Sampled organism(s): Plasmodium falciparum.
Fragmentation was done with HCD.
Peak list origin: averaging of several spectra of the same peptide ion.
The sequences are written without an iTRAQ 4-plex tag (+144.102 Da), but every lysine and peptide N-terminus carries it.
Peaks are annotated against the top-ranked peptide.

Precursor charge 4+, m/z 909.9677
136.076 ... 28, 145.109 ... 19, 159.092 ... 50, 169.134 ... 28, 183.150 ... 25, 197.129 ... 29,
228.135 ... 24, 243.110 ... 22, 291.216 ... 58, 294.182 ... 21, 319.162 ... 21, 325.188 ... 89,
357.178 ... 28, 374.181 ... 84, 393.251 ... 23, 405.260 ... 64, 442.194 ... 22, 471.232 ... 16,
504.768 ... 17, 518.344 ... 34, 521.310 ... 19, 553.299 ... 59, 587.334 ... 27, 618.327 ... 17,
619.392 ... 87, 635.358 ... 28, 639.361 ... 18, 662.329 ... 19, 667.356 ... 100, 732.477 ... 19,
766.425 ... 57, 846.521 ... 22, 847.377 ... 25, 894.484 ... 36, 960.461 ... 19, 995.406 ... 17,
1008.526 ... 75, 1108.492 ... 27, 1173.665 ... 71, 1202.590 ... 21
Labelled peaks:
y1	291.216
y2	405.260
y3	518.344
y4	619.392
y5	732.477
y6	846.521
y9	1173.665
y9++	587.334
b2	374.181
b3	471.232
b5	667.356
b6	766.425
b7	894.484
b8	1008.526
a5	639.361
internal PV-CO	169.134
internal PV	197.129
internal VQ	228.135
internal QN	243.110
internal PPV	294.182
internal NPI	325.188
internal QLD	357.178
internal PPVV	393.251
internal PTEN	442.194
internal PPVVQ	521.310
internal PVQLD	553.299
internal PPVVQN	635.358
tag ion	145.109
Assignment: NDPPVVQNPINMDTTPVQLDMPTENITINK
Posterior probability: 90%
Mods: only the fixed ones; Share of listed intensity explained: 80%; Backbone bonds with an ion: 13 of 29